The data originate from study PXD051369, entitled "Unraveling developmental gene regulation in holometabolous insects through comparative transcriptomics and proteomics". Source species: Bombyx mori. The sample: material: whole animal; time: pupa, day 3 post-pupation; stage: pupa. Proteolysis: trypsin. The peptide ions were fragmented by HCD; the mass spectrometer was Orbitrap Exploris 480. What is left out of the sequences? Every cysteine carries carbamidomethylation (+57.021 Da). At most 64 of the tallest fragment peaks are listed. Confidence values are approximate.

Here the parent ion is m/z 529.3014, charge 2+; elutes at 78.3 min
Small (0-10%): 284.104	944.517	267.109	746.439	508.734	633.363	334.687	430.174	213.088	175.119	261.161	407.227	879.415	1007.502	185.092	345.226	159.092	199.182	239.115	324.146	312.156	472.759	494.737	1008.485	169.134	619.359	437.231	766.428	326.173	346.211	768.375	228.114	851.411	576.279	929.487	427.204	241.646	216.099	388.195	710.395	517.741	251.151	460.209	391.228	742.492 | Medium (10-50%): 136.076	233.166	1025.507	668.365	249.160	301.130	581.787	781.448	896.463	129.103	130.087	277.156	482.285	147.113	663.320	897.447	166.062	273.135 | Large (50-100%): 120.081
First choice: IYIWHLGR
ID confidence: 99%
PTMs: none; Elemental formula: C52H76N14O10; Share of listed intensity explained: 29%; Protein: Apolipoprotein D (692624, A0A8R2GCQ3); Position in protein: 140-147; Organism: Bombyx mori; Measured neutral mass: 1056.588 Da; Residues whose order the peaks leave open: L6-G7
Peaks accounted for:
| m/z | ion |
|---|---|
| 136.076 | immonium Y |
| 668.365 | y5 |
| 249.160 | a2 |
| 781.448 | y6 |
| 277.156 | b2 |
| 482.285 | y4 |
| 944.517 | y7 |
| 334.687 | y5^2 |
| 175.119 | y1 |
| 345.226 | y3 |
| 159.092 | immonium W |
| 472.759 | y7^2 |
| 437.231 | internal-IWH |
| 326.173 | y5-NH3^2 |
| 241.646 | y4^2 |
| 391.228 | y6^2 |